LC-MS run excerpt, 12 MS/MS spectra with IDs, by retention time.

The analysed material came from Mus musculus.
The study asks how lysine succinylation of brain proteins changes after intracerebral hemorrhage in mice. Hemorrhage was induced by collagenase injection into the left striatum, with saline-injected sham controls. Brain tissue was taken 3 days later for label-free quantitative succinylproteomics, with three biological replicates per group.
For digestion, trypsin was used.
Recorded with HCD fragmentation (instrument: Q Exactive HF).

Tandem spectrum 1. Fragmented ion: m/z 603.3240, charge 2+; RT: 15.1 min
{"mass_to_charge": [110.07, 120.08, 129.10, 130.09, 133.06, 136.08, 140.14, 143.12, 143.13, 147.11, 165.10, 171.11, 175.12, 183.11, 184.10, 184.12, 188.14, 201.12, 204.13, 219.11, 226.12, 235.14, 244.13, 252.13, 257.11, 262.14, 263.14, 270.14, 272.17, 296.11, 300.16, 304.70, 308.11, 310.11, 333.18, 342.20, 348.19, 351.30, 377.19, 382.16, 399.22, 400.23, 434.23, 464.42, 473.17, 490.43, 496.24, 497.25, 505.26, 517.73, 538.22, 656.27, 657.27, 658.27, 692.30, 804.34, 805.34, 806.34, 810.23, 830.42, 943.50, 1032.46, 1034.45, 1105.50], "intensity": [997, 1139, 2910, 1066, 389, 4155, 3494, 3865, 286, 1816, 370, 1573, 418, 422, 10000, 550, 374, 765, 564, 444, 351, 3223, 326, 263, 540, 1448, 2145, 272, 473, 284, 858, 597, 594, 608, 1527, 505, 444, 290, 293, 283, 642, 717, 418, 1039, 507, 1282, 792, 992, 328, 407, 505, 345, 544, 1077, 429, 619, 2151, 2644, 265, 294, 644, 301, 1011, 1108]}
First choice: YVLK(succ)PATEGK (near certain, 99%)
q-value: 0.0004
Peak labels:
129.10: y1-H2O
130.09: y1-NH3
136.08: Y immonium
147.11: y1
204.13: y2
235.14: a2
244.13: y5-H2O²⁺
252.13: PAT-H2O internal
263.14: b2
270.14: PAT internal
333.18: y3
434.23: y4
505.26: y5
830.42: y7
943.50: y8

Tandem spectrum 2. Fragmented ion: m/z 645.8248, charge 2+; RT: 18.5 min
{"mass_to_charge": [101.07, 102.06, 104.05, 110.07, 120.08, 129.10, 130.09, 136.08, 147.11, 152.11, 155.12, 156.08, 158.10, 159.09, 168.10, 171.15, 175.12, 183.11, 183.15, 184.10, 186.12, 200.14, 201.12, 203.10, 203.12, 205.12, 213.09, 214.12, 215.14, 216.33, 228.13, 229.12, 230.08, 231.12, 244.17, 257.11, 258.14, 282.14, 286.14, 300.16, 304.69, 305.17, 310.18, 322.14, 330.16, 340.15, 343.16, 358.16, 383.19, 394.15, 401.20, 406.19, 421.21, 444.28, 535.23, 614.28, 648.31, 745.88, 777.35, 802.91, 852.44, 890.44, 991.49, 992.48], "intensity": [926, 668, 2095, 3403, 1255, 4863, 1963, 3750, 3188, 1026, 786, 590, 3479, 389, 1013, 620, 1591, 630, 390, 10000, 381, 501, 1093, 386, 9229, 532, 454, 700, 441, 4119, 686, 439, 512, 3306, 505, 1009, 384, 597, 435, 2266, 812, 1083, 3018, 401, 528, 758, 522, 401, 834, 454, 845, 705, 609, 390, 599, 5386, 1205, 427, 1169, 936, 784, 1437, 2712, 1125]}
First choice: AK(succ)TLEIEAC(cam)R (very likely, 90%)
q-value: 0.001
Peak labels:
102.06: E immonium
175.12: y1
282.14: b2-H2O
300.16: b2
383.19: b3-H2O
401.20: b3
406.19: y3
535.23: y4
648.31: y5
777.35: y6
890.44: y7
991.49: y8

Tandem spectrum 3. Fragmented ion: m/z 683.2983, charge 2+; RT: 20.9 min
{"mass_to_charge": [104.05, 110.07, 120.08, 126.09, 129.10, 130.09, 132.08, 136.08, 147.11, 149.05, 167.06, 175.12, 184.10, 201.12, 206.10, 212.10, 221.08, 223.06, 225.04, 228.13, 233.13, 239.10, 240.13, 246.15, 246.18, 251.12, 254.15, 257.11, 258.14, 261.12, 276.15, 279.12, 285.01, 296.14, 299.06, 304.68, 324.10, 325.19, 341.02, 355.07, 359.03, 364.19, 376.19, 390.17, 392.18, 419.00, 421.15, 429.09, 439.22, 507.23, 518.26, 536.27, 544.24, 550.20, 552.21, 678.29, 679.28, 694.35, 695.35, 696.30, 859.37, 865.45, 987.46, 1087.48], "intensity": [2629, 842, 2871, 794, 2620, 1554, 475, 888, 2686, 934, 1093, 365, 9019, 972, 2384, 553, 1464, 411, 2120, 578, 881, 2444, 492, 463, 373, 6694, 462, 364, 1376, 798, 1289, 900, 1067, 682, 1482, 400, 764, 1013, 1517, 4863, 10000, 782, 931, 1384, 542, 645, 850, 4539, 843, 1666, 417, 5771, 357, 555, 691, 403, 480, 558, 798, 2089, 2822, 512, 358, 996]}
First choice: MFK(succ)YC(cam)PYEK (near certain, 99%)
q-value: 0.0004
Peak labels:
104.05: M immonium
120.08: F immonium
129.10: y1-H2O
130.09: y1-NH3
136.08: Y immonium
147.11: y1
251.12: a2
258.14: y2-H2O
276.15: y2
279.12: b2
390.17: PYE internal
421.15: YC(cam)P internal
439.22: y3
507.23: b3
518.26: y4-H2O
536.27: y4
544.24: y7²⁺
550.20: C(cam)PYE internal
552.21: K(succ)YC(cam) internal
678.29: y5-H2O
679.28: y5-NH3
696.30: y5
859.37: y6
1087.48: y7

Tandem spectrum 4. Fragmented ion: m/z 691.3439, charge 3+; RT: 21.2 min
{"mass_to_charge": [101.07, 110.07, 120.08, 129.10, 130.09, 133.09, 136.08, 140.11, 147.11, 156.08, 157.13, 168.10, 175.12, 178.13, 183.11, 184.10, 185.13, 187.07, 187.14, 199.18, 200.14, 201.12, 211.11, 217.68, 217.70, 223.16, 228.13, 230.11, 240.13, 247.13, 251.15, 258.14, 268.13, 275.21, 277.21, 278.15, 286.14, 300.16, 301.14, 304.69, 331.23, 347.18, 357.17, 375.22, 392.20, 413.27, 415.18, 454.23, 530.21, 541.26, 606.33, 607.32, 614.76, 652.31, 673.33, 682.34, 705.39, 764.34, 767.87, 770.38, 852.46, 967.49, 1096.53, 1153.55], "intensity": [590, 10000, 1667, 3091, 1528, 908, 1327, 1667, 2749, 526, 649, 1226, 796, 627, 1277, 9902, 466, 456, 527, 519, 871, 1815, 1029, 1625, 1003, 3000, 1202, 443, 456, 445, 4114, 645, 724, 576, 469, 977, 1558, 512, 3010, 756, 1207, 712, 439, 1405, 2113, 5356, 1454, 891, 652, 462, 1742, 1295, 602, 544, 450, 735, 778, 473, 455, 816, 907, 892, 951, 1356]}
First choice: HLNLEYHSSM(ox)IADAVK(succ)K (near certain, 99%)
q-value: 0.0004
Peak labels:
110.07: H immonium
129.10: y1-H2O
130.09: y1-NH3
136.08: Y immonium
147.11: y1
223.16: a2
251.15: b2
286.14: DAV internal
300.16: IAD internal
347.18: b3-H2O
357.17: NLE internal
375.22: y2
454.23: b7²⁺
541.26: b9²⁺
607.32: b5
614.76: b10²⁺
764.34: b13²⁺
770.38: b6

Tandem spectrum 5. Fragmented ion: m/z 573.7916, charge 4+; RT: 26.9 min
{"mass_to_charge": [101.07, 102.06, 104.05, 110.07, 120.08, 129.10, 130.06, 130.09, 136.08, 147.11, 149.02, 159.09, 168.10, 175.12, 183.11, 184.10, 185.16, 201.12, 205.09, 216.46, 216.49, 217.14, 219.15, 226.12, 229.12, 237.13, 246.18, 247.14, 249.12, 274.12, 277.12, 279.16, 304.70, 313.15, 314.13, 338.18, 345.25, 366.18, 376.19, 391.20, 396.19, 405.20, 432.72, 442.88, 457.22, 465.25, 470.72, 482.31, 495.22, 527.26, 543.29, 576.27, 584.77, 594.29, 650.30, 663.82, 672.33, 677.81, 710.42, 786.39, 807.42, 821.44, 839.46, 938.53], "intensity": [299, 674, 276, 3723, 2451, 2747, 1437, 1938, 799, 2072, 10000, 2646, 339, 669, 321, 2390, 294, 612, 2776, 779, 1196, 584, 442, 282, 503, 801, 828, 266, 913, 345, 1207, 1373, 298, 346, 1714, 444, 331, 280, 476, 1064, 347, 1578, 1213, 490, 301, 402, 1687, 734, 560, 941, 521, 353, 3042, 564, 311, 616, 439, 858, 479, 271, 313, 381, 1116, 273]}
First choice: RKEEEHMIDWVEK(succ)HVVK (near certain, 99%)
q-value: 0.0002
Peak labels:
102.06: E immonium
104.05: M immonium
110.07: H immonium
129.10: y1-H2O
130.09: y1-NH3
147.11: y1
159.09: W immonium
246.18: y2
345.25: y3
396.19: b6-H2O²⁺
405.20: b6²⁺
465.25: K(succ)HV internal
470.72: b7²⁺
482.31: y4
495.22: EK(succ)H internal
527.26: b8²⁺
543.29: b4
584.77: b9²⁺
594.29: VEK(succ)H internal
672.33: b5
677.81: b10²⁺
710.42: y5
821.44: y6-H2O
839.46: y6
938.53: y7

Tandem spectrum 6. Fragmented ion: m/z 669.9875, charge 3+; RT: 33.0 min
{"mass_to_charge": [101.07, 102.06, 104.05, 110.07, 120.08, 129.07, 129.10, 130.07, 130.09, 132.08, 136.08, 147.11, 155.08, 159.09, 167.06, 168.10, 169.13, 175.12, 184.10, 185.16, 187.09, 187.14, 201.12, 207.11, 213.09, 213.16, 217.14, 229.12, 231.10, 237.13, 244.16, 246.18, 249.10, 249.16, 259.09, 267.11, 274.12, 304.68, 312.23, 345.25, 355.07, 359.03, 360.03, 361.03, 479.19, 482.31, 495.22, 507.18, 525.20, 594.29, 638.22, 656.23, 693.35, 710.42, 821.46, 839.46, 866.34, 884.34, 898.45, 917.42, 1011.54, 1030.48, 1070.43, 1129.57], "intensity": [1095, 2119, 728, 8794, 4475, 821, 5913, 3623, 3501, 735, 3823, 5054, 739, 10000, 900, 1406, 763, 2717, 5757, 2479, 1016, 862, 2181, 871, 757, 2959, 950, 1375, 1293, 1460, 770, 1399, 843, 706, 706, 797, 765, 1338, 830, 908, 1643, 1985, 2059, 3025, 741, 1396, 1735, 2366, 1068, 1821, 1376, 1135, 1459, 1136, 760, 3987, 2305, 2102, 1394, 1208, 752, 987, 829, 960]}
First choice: EEEHMIDWVEK(succ)HVVK (near certain, 99%)
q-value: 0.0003
Peak labels:
102.06: a1
104.05: M immonium
110.07: H immonium
129.10: y1-H2O
130.09: y1-NH3
147.11: y1
159.09: W immonium
201.12: ID-CO internal
229.12: ID internal
231.10: a2
237.13: HV internal
246.18: y2
249.10: EH-H2O internal
259.09: b2
267.11: EH internal
345.25: y3
482.31: y4
495.22: EK(succ)H internal
507.18: b4-H2O
525.20: b4
594.29: VEK(succ)H internal
638.22: b5-H2O
656.23: b5
710.42: y5
821.46: y6-H2O
839.46: y6
866.34: b7-H2O
884.34: b7
1070.43: b8

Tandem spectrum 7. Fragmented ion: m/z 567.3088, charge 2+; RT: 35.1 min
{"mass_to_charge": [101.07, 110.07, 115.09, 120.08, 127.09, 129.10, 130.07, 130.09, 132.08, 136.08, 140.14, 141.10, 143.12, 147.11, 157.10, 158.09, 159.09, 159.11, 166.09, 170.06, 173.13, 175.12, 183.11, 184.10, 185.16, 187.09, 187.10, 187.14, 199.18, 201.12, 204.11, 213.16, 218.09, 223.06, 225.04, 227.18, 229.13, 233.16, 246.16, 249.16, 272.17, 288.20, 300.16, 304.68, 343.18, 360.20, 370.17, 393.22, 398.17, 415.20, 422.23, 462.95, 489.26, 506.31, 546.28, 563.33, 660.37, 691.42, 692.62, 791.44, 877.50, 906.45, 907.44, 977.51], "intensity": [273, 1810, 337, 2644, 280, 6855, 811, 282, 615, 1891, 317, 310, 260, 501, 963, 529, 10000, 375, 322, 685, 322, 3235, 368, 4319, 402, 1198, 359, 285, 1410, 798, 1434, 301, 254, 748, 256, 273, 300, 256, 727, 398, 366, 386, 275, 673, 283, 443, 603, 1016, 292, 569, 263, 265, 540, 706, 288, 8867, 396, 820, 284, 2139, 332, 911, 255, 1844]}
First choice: GVWK(succ)GLFAR (near certain, 99%)
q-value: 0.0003
Peak labels:
120.08: F immonium
129.10: a2
157.10: b2
158.09: y1-NH3
159.09: W immonium
175.12: y1
229.13: y2-NH3
246.16: y2
343.18: b3
393.22: y3
415.20: WK(succ) internal
489.26: y7²⁺
506.31: y4
563.33: y5
791.44: y6
977.51: y7

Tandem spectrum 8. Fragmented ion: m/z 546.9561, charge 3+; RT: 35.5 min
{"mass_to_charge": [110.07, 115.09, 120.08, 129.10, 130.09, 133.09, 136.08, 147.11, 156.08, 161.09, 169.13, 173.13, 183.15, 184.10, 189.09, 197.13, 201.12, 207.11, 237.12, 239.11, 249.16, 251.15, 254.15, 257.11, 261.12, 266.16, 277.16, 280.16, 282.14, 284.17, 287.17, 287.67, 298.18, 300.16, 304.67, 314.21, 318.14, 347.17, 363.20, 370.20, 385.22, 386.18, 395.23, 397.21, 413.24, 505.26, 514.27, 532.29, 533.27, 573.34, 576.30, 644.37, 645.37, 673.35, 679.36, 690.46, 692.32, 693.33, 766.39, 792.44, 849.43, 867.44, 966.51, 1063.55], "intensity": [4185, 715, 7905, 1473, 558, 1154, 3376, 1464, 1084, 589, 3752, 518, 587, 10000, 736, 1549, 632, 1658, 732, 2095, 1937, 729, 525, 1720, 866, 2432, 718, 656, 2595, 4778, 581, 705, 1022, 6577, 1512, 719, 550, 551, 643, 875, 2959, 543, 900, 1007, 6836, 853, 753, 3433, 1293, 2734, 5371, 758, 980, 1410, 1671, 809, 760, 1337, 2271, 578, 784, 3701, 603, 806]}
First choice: AK(succ)LYPVTSFFTHK (near certain, 99%)
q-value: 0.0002
Peak labels:
110.07: H immonium
120.08: F immonium
129.10: y1-H2O
130.09: y1-NH3
136.08: Y immonium
147.11: y1
161.09: TS-CO internal
169.13: PV-CO internal
173.13: VT-CO internal
189.09: TS internal
197.13: PV internal
201.12: VT internal
239.11: TH internal
249.16: LY-CO internal
261.12: YP internal
266.16: y2-H2O
277.16: LY internal
280.16: PVT-H2O internal
282.14: b2-H2O
284.17: y2
298.18: PVT internal
300.16: b2
385.22: y3
386.18: FTH internal
395.23: b3-H2O
413.24: b3
514.27: y4-H2O
532.29: y4
576.30: b4
673.35: b5
679.36: y5
766.39: y6
849.43: y7-H2O
867.44: y7
966.51: y8
1063.55: y9

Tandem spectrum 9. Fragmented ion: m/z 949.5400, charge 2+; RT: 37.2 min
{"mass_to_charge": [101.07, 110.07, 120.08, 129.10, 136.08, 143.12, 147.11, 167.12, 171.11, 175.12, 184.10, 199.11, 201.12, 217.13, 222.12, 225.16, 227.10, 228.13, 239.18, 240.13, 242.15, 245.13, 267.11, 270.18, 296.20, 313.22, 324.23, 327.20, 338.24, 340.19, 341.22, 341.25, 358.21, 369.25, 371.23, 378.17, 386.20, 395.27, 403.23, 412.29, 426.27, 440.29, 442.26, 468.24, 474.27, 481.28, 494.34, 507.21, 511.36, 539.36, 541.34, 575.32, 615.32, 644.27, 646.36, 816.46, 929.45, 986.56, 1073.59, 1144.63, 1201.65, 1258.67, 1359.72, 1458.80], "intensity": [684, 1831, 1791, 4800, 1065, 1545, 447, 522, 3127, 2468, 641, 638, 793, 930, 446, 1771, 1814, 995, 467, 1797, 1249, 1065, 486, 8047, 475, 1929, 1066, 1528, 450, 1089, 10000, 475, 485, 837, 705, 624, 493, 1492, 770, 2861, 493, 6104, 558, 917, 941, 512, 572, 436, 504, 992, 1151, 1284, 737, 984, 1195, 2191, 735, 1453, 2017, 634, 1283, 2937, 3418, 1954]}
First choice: GLVAVVTGGASGLGLATAK(succ)R (near certain, 99%)
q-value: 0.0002
Peak labels:
143.12: a2
171.11: b2
175.12: y1
201.12: VT internal
228.13: GLG internal
242.15: GLA internal
270.18: b3
313.22: a4
341.22: b4
369.25: VAVV internal
371.23: AVVT internal
386.20: y2-NH3
403.23: y2
412.29: a5
440.29: b5
474.27: y3
511.36: a6
539.36: b6
575.32: y4
646.36: y5
816.46: y7
986.56: y9
1073.59: y10
1144.63: y11
1201.65: y12
1258.67: y13
1359.72: y14
1458.80: y15

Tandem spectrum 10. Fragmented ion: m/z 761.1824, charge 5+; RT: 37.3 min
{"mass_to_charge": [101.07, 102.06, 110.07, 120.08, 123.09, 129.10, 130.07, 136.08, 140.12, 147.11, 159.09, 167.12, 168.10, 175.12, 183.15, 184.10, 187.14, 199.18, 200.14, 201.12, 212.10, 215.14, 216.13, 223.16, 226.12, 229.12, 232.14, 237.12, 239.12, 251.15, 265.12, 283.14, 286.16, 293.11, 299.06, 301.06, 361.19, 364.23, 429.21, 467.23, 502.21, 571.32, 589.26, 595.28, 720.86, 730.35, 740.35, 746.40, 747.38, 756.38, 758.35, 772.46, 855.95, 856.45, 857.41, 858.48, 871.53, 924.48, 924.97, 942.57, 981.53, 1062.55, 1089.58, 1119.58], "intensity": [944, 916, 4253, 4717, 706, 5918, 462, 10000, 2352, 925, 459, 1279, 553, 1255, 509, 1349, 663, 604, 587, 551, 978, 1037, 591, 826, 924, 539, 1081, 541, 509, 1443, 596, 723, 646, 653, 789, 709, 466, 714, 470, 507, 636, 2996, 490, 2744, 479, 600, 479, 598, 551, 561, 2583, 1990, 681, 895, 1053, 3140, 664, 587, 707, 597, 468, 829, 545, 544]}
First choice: HTLDQYVESDYTLLYLHHGLTSDNKPSLSWLR (very likely, 90%)
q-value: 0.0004
Peak labels:
101.07: Q immonium
102.06: E immonium
110.07: H immonium
136.08: Y immonium
159.09: W immonium
175.12: y1
239.12: b2
429.21: b7²⁺
467.23: b4
595.28: b5
730.35: a6
746.40: y19³⁺
758.35: b6
855.95: y15²⁺
856.45: y15²⁺ 13C
857.41: b7
858.48: y7
924.48: y16²⁺
1062.55: y18²⁺

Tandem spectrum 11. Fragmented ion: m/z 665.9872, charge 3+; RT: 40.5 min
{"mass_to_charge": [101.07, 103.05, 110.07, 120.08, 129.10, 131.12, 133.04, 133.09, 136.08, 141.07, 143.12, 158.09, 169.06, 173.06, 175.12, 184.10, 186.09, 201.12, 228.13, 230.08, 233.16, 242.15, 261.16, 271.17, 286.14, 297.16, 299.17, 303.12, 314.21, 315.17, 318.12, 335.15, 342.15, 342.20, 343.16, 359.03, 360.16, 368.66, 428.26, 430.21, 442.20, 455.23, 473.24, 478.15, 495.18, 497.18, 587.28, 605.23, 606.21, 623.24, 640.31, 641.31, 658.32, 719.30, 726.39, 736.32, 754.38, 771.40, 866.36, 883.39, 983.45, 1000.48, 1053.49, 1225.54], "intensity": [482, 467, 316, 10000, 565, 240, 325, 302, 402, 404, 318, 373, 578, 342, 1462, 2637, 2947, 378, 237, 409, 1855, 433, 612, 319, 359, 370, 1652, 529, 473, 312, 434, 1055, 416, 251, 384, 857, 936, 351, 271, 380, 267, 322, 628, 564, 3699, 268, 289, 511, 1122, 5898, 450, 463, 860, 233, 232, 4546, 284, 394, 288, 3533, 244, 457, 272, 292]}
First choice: ANIMK(succ)LGDGLFLQC(cam)C(cam)R (near certain, 99%)
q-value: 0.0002
Peak labels:
101.07: Q immonium
120.08: F immonium
133.04: C(cam) immonium
158.09: a2
169.06: b2-NH3
173.06: GD internal
175.12: y1
186.09: b2
228.13: NI internal
230.08: GDG internal
233.16: LF-CO internal
242.15: LQ internal
261.16: LF internal
271.17: a3
286.14: LGD internal
299.17: b3
314.21: K(succ)L-CO internal
318.12: y2-NH3
335.15: y2
342.20: K(succ)L internal
343.16: LGDG internal
360.16: MK(succ) internal
368.66: y5²⁺
430.21: b4
442.20: y6²⁺
473.24: IMK(succ) internal
478.15: y3-NH3
495.18: y3
587.28: NIMK(succ) internal
605.23: y4-H2O
606.21: y4-NH3
623.24: y4
640.31: b5-H2O
658.32: b5
719.30: y5-NH3
736.32: y5
754.38: b6-NH3
771.40: b6
866.36: y6-NH3
883.39: y6
983.45: b9-NH3
1000.48: b9
1053.49: y8
1225.54: y10

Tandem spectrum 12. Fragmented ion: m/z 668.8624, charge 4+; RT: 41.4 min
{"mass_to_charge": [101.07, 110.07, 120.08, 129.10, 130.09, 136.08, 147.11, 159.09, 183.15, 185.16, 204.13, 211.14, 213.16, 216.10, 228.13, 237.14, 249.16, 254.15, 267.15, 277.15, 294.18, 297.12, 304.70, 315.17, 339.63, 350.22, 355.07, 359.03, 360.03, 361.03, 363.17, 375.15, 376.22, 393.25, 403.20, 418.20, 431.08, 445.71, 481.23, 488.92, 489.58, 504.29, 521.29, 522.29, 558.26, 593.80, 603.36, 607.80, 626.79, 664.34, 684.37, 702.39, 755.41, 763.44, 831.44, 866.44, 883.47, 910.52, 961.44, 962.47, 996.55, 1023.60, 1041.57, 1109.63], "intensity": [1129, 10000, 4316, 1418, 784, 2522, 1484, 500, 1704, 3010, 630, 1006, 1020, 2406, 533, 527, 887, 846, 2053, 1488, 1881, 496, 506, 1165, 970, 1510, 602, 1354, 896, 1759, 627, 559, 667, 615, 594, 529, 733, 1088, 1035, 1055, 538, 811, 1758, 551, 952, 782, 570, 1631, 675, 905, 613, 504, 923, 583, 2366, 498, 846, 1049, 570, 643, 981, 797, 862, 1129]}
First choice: LVHWC(cam)HGAPGVIHVLLQAYQVFK (near certain, 99%)
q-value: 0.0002
Peak labels:
101.07: Q immonium
110.07: H immonium
120.08: F immonium
129.10: y1-H2O
130.09: y1-NH3
136.08: Y immonium
147.11: y1
159.09: W immonium
185.16: a2
213.16: b2
228.13: QV internal
237.14: VH internal
254.15: PGV internal
277.15: y2-NH3
294.18: y2
350.22: b3
363.17: QAY internal
376.22: y3-NH3
393.25: y3
445.71: b7²⁺
481.23: b8²⁺
488.92: b13³⁺
504.29: PGVIH internal
558.26: b10²⁺
603.36: PGVIHV internal
607.80: b11²⁺
664.34: b12²⁺
684.37: y5
755.41: y6
866.44: y7-NH3
883.47: y7
961.44: b8
996.55: y8
1109.63: y9